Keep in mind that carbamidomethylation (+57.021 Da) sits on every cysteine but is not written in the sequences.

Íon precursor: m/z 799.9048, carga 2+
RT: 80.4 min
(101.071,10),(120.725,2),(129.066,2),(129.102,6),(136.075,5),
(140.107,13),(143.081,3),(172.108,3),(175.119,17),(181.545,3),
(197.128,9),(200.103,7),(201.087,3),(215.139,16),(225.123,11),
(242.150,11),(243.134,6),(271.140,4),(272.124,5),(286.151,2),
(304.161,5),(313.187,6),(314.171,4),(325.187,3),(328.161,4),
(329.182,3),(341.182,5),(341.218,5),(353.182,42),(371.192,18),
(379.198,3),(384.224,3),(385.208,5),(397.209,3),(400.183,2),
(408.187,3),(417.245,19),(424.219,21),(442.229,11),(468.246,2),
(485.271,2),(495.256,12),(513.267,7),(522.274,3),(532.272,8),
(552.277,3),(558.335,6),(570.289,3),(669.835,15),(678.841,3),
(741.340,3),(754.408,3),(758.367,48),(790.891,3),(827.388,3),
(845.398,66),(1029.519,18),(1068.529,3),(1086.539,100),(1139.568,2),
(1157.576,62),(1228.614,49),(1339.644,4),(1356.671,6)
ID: ELQAAGK(+56.03)SPEDLER - 0.90
PTMs: propionylation on K7; Monoisotopic mass: 1597.7948 Da; Precursor error: +0.2 ppm; Cleavages seen: 11 of 13; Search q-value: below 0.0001
Assignments: 175.119 y1, 304.161 y2, 417.245 y3, 532.272 y4, 758.367 y6, 845.398 y7, 1029.519 y8, 1086.539 y9, 1157.576 y10, 1228.614 y11, 1356.671 y12, 678.841 y12^2, 243.134 b2, 371.192 b3, 442.229 b4, 513.267 b5, 570.289 b6, 754.408 b7, 286.151 y2-H2O, 741.340 y6-NH3, 827.388 y7-H2O, 1068.529 y9-H2O, 1139.568 y10-H2O, 1339.644 y12-NH3, 669.835 y12-H2O^2, 225.123 b2-H2O, 353.182 b3-H2O, 424.219 b4-H2O, 495.256 b5-H2O, 552.277 b6-H2O, 215.139 a2, 485.271 a5, 790.891 parent-H2O^2, 129.066 int AG, 143.081 int AA, 172.108 int QA-CO, 200.103 int QA, 242.150 int LQ, 271.140 int QAA, 313.187 int LQA, 328.161 int QAAG, 329.182 int GK(+56.03)S, 384.224 int LQAA, 101.071 immonium Q

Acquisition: Species in the dataset: Escherichia coli and Homo sapiens. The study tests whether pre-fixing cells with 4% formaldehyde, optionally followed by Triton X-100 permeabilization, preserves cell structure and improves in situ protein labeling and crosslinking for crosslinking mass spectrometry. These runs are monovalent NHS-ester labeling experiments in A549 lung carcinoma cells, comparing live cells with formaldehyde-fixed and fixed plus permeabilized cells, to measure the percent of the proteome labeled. Conditions of this sample: strain: A549; material: cells; treatment: no fixation; dose: 1 mM labeling reagent; time: 30 min labeling; medium: Ham's F-12K with 10% FBS. The digesting enzyme was trypsin. Measured on Orbitrap Eclipse (HCD).